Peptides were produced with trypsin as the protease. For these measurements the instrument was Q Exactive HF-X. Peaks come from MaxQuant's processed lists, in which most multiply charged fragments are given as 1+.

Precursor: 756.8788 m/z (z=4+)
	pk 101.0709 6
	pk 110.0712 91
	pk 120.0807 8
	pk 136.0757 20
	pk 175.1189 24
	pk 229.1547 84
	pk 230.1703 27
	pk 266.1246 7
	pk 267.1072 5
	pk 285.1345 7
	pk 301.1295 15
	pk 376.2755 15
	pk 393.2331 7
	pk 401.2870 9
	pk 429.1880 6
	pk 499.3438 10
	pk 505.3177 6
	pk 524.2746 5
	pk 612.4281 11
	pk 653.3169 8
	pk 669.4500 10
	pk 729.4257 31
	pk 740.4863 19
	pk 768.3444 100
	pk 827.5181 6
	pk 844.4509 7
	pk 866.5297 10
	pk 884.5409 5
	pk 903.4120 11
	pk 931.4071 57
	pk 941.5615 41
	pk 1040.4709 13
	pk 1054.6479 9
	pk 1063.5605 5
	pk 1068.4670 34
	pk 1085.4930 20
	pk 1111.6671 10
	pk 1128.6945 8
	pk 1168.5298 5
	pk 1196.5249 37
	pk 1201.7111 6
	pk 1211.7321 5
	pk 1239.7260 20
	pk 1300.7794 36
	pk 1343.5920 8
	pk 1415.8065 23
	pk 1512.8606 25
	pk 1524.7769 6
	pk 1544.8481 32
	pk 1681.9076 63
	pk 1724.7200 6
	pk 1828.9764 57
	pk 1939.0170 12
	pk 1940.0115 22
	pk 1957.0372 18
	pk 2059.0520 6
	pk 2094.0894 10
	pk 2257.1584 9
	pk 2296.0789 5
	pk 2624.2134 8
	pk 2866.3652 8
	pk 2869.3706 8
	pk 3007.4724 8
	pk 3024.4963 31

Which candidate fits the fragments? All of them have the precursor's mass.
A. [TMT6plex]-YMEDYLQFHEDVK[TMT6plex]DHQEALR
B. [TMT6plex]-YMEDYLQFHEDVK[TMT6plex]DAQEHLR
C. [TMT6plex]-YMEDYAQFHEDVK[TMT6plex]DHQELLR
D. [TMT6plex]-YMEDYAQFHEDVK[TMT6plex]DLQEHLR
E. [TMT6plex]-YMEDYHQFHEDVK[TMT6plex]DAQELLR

E, which is [TMT6plex]-YMEDYHQFHEDVK[TMT6plex]DAQELLR.

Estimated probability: 0.99
Ions assigned: 101.0709 [Q immonium] | 110.0712 [H immonium] | 120.0807 [F immonium] | 136.0757 [Y immonium] | 175.1189 [y1] | 230.1703 [intact tag] | 266.1246 [HQ internal] | 267.1072 [HE internal] | 285.1345 [FH internal] | 301.1295 [YH internal] | 393.2331 [b1] | 401.2870 [y3] | 429.1880 [YHQ internal] | 524.2746 [b2] | 653.3169 [b3] | 729.4257 [y6] | 768.3444 [b4] | 844.4509 [y7] | 903.4120 [a5] | 931.4071 [b5] | 1040.4709 [a6] | 1068.4670 [b6] | 1168.5298 [a7] | 1196.5249 [b7] | 1201.7111 [y8] | 1300.7794 [y9] | 1343.5920 [b8] | 1415.8065 [y10] | 1544.8481 [y11] | 1681.9076 [y12] | 1724.7200 [b11] | 1828.9764 [y13] | 1939.0170 [y14-H2O] | 1940.0115 [y14-NH3] | 1957.0372 [y14] | 2094.0894 [y15] | 2257.1584 [y16] | 2296.0789 [b14] | 2624.2134 [b17] | 3024.4963 [precursor]